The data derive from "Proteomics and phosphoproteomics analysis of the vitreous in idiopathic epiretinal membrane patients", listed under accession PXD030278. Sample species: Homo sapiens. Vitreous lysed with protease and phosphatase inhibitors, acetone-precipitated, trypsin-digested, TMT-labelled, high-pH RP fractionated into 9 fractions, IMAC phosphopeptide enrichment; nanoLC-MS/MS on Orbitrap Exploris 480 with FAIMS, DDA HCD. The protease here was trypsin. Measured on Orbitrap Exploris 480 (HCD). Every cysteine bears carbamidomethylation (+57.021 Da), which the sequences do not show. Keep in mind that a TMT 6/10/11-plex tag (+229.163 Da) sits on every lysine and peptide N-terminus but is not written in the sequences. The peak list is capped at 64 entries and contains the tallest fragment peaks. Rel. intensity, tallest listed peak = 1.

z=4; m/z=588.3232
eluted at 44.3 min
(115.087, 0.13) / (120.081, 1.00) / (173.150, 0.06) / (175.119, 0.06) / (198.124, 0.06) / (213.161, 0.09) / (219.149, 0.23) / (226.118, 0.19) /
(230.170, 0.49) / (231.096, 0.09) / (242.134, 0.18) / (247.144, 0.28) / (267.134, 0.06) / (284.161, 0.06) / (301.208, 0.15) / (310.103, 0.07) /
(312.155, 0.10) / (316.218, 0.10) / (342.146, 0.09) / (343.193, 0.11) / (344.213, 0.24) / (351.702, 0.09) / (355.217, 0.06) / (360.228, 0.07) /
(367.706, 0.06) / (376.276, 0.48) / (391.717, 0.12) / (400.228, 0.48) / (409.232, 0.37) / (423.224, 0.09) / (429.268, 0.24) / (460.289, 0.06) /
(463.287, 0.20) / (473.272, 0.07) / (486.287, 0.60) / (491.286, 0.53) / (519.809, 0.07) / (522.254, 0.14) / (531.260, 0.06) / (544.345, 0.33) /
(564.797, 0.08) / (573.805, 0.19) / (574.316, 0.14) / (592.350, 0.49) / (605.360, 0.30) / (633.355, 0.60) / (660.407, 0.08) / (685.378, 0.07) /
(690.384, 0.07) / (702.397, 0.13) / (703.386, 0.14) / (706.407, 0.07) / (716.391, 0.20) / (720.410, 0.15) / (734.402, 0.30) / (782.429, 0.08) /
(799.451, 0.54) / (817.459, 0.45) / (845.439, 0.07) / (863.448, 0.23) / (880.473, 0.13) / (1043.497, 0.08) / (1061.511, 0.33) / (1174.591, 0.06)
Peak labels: 376.276 (y1+ +K), 592.350 (y3+ +TD), 720.410 (y4+ +Q), 817.459 (y5+ +P), 409.232 (y5++), 301.208 (b1+ +A), 429.268 (b2+ +Q), 486.287 (b3+ +G), 633.355 (b4+ +F), 734.402 (b5+ +T), 863.448 (b6+ +E), 1061.511 (b8+ +DT[Dehydrated]), 1174.591 (b9+ +I), 702.397 (y4-H2O+), 703.386 (y4-NH3+), 351.702 (y4-H2O++), 799.451 (y5-H2O+), 400.228 (y5-H2O++), 716.391 (b5-H2O+), 845.439 (b6-H2O+), 1043.497 (b8-H2O+), 605.360 (a4+), 706.407 (a5+), 198.124 (int(PQ-CO)), 213.161 (int(IV)), 219.149 (int(VF-CO)), 226.118 (int(PQ)), 231.096 (int(TE)), 247.144 (int(VF)), 312.155 (int(DT[Dehydrated]I)), 360.228 (int(IVF)), 120.081 (immonium F), 230.170 (whole tag)
Potential peptides:
* AQGFTEDT[Dehydrated]IVFLPQTDK (45%)
* AQGFTED[Dehydrated]TIVFLPQTDK (35%)
* AQGFTE[Dehydrated]DTIVFLPQTDK (10%)
Too few site-determining ions to place the modification firmly.
Protein: Prostaglandin-H2 D-isomerase (PTGDS, P41222)
Residues: 169-185
Species: Homo sapiens
Observed mass: 2349.264 Da